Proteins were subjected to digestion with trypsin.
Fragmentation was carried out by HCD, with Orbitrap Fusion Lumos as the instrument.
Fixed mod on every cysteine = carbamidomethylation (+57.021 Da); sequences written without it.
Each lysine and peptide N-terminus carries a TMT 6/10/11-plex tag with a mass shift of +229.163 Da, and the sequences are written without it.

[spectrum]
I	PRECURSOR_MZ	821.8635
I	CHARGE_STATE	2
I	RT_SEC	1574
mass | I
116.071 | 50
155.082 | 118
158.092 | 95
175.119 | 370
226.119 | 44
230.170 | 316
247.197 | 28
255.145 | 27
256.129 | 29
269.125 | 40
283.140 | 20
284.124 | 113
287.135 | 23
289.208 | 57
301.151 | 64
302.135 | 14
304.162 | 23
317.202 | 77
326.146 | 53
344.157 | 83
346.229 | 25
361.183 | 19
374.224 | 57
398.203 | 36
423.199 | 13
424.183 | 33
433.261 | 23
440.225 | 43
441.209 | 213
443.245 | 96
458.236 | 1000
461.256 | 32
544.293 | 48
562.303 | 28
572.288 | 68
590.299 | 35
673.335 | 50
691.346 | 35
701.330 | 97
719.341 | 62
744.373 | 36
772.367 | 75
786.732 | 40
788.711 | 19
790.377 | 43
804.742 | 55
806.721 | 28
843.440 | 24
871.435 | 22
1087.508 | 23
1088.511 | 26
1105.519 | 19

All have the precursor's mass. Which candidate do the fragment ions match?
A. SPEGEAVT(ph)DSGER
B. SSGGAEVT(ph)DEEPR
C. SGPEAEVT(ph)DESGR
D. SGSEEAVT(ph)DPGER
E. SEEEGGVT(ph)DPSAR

D = SGSEEAVT(ph)DPGER.

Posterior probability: 98%
Marked peaks: y1 175.119, y2 304.162, y3 361.183, y4 458.236, b1 317.202, b2 374.224, b3 461.256, b4 590.299, b5 719.341, b6 790.377, y1-NH3 158.092, y2-NH3 287.135, y3-NH3 344.157, y4-H2O 440.225, y4-NH3 441.209, b3-H2O 443.245, b4-H2O 572.288, b5-H2O 701.330, b6-H2O 772.367, b7-H2O 871.435, b9-H3PO4 1087.508, a1 289.208, a2 346.229, a3 433.261, a4 562.303, a5 691.346, PG internal 155.082, PGE internal 284.124, whole tag 230.170, b9-H3PO4 isotope 1088.511